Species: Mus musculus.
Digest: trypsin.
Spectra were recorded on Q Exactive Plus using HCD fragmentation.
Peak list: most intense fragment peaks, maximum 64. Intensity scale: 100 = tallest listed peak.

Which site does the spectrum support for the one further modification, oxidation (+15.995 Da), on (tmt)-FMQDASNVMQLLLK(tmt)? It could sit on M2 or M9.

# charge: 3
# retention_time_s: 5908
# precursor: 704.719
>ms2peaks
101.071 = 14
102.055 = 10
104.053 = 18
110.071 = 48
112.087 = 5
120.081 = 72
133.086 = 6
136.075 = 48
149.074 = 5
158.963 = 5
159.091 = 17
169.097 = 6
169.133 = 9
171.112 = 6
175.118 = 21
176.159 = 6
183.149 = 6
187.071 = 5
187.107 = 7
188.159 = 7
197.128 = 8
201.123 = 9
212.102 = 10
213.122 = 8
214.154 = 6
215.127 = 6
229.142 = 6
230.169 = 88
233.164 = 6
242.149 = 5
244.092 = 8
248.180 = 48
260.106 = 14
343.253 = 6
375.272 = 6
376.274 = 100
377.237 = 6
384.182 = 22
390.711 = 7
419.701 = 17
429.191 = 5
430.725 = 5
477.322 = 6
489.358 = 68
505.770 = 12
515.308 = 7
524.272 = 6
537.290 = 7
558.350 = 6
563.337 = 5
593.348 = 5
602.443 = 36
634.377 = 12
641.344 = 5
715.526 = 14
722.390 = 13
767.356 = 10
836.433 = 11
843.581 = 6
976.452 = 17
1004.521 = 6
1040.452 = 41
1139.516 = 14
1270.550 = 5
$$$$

Supporting ion data: b2 at 524.272 and b4 at 767.356. Fit: M2, not M9. The modification is assigned to M2: (tmt)-FM(ox)QDASNVMQLLLK(tmt).

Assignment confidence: very high, 99%
What each peak is:
- 376.274: y1
- 230.169: intact tag
- 120.081: imm. F
- 489.358: y2
- 602.443: y3
- 104.053: imm. M
- 715.526: y4
- 101.071: imm. Q
- 767.356: b4
- 524.272: b2
- 377.237: b1
- 843.581: y5